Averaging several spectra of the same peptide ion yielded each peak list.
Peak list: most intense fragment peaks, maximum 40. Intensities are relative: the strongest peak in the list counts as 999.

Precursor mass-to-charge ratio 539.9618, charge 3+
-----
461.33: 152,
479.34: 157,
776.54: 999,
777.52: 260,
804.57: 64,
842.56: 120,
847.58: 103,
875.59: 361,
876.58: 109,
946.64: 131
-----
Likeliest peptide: AAAAHGIALVAPDTSPR
Confidence: highly likely
Next best: none close
Modifications: none; Cleavages seen: 4 of 16; Stretches of unproven order: A1-G6, I7-L9, P12-R17
Ion assignments:
842.56 y8
479.34 b6
776.54 b9
875.59 b10
946.64 b11
461.33 b6-H2O
847.58 a10
777.52 b9+i
876.58 b10+i

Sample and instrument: Sample species: Zea mays. Fragmentation = HCD. Fragment m/z values are accurate only to about 0.5.